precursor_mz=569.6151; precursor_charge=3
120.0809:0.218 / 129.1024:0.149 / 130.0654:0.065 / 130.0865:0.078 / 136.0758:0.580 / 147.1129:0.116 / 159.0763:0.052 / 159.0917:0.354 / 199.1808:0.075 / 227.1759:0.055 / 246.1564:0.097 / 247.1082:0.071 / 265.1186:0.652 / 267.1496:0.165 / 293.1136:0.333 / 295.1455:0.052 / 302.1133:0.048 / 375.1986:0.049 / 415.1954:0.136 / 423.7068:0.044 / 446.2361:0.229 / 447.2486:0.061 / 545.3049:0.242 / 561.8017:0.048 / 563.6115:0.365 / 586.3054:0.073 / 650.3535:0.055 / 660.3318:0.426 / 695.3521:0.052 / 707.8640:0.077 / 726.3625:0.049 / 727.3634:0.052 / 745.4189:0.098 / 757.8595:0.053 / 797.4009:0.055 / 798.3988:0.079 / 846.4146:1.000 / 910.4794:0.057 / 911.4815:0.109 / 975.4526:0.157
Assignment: EYDKDGNLRPWWK, highly likely
PTMs: none
Precursor error: +1.3 ppm
Explained intensity: 44%
Species: Mus musculus
Observed mass: 1705.823 Da
Peak labels: y1-H2O 129.1024, y1-NH3 130.0865, immonium Y 136.0758, y1 147.1129, immonium W 159.0917, a2 265.1186, b2 293.1136, internal KDGN 415.1954, parent-H2O 3+ 563.6115, y9 2+ 586.3054, y10 2+ 650.3535, y11 2+ 707.8640
Further peaks fit a co-eluting peptide: YEWDVAEAR (2+, m/z 569.76): y2 246.1564, y3 375.1986, y4 446.2361, y5 545.3049, y6 660.3318, y7 846.4146, y8 975.4526

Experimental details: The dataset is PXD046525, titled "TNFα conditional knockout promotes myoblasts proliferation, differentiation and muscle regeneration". Sampled organism(s): Mus musculus. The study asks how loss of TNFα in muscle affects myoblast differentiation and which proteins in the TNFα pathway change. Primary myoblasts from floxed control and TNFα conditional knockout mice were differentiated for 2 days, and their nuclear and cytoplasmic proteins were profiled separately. The sample: material: primary myoblasts; genotype: floxed control (Tnf flox); time: 2 days differentiation; extract: cytoplasmic protein fraction. Digest: trypsin. Instrument = Orbitrap Exploris 480; fragmentation = HCD.